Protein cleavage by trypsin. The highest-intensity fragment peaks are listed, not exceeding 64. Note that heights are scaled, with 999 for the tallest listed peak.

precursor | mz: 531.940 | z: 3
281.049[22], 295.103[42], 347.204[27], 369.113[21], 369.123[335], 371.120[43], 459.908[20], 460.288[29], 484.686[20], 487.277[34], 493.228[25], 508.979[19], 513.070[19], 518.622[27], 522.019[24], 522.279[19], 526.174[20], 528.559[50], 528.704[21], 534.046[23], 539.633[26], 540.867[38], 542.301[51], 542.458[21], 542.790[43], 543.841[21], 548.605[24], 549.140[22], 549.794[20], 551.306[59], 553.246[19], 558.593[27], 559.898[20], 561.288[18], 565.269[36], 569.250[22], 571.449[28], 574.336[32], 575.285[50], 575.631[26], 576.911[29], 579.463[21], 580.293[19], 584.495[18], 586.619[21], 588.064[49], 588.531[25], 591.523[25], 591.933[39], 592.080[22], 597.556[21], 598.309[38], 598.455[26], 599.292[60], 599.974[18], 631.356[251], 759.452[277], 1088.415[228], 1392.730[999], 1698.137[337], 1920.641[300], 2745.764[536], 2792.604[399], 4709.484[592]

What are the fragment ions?
347.20 is y3, 460.29 is y4, 574.34 is y5, 631.36 is y6, 759.45 is y7, 487.28 is y9²⁺, 551.31 is y10²⁺, 1392.73 is y12, 542.30 is y10-H2O²⁺, 542.79 is y10-NH3²⁺

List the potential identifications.
- SNYQQVDKGNLTAR [99%]

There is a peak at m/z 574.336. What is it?
The peak at m/z 574.336 is assigned to y5, which represents the last 5 residues (NLTAR), charge 1+.